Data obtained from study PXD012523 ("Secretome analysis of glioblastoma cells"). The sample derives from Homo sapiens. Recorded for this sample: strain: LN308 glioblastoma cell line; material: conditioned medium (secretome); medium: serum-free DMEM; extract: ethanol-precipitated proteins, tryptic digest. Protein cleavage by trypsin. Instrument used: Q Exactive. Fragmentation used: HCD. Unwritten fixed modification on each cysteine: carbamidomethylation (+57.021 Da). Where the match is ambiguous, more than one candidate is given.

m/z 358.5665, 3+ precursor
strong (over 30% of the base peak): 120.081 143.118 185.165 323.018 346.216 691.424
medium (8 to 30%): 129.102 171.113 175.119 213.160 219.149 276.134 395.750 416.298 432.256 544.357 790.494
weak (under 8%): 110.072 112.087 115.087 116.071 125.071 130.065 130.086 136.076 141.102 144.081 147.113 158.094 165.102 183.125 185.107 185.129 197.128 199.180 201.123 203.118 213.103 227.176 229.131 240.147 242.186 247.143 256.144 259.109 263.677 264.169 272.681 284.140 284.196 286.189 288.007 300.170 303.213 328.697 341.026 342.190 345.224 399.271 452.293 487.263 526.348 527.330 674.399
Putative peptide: GILVFQLKR
Conf.: 0.99
Close rivals: none
Molecular formula: C51H88N14O11; Calculated mass: 1072.6757 Da; Precursor mass error: +1.8 ppm; Taxon: Homo sapiens; Precursor neutral mass: 1072.678 Da; Residues whose order the peaks leave open: G1-I2
What each peak is:
a2	143.118
y5	691.424
int LV-CO	185.165
y5++	346.216
immonium F	120.081
y1	175.119
y4	544.357
y3	416.298
int LV	213.160
b2	171.113
y6++	395.750
int VF-CO	219.149
y6	790.494
int FQ	276.134
y7++	452.293
y2	303.213
y5-NH3	674.399
int IL-CO	199.180
y1-NH3	158.094
y4-NH3	527.330
y4-NH3++	264.169
y4++	272.681
int VF	247.143
int LK	242.186
y3-NH3	399.271
y2-NH3	286.189
y4-H2O	526.348
int IL	227.176
immonium R-NH3	112.087
b3	284.196